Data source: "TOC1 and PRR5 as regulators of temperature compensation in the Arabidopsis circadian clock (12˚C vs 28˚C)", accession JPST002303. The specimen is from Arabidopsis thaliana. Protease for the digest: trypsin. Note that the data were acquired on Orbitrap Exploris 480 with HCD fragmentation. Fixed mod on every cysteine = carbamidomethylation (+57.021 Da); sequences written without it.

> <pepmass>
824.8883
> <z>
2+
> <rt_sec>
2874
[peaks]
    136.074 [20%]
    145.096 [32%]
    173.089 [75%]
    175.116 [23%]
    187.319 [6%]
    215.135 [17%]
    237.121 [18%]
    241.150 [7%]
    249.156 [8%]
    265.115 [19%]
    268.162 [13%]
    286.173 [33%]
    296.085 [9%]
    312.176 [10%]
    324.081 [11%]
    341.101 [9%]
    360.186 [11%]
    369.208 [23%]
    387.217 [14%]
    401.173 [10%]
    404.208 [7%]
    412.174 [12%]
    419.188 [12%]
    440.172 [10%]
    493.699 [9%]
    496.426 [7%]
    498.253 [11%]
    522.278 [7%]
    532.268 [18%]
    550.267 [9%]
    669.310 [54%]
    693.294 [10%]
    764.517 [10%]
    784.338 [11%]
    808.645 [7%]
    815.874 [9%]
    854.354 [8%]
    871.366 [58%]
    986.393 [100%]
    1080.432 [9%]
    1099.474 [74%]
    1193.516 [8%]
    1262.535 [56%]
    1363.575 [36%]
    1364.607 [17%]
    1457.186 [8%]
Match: TALTYIDSDGNWHR
Reliability: high
Modifications: none
Elemental formula: C72H105N21O24
Explained intensity: 78%
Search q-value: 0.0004
Residues the ladder does not order: T1-A2, G10-N11
Peaks accounted for: 175.116 [y1], 312.176 [y2], 498.253 [y3], 669.310 [y5], 784.338 [y6], 871.366 [y7], 986.393 [y8], 493.699 [y8²⁺], 1099.474 [y9], 1262.535 [y10], 1363.575 [y11], 173.089 [b2], 286.173 [b3], 387.217 [b4], 268.162 [b3-H2O], 369.208 [b4-H2O], 532.268 [b5-H2O], 145.096 [a2], 815.874 [prec-H2O²⁺], 215.135 [internal-LT], 237.121 [internal-TY-CO], 265.115 [internal-TY], 136.074 [imm. Y]